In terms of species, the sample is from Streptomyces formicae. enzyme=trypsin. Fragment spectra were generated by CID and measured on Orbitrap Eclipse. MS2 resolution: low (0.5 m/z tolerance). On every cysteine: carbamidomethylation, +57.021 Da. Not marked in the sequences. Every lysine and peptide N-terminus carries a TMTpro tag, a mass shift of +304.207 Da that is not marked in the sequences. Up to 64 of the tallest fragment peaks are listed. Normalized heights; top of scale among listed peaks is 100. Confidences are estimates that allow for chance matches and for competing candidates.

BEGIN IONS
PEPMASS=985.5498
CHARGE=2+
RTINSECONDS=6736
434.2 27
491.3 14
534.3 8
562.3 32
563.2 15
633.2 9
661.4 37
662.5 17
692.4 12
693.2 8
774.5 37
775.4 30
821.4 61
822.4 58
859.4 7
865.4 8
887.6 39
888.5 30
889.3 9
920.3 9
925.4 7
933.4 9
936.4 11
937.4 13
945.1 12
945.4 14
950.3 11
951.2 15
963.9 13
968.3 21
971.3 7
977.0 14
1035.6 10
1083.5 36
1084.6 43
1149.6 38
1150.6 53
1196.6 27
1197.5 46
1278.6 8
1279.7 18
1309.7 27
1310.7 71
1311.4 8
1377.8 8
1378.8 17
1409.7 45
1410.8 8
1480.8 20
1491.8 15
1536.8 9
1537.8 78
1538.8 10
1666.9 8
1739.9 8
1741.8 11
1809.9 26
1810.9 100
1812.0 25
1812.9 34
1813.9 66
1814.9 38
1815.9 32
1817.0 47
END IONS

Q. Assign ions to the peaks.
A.
434.2: b1
491.3: b2
534.3: a3
562.3: b3
563.2: b3 isotope
661.4: b4
662.5: b4 isotope
692.4: y6
774.5: b5
821.4: y7
859.4: a6
887.6: b6
936.4: y8
1083.5: y9
1149.6: b8
1196.6: y10
1278.6: b9
1309.7: y11
1377.8: b10
1536.8: y14

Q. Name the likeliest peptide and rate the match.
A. EGAVLIFDEVITGFR
Assignment confidence: 99%

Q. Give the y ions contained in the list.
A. y6, y7, y8, y9, y10, y11 and y14.

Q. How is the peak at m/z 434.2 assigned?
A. m/z 434.2 is due to b1, that is, the first residue (E), charge 1+.

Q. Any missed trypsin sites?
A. No site was missed.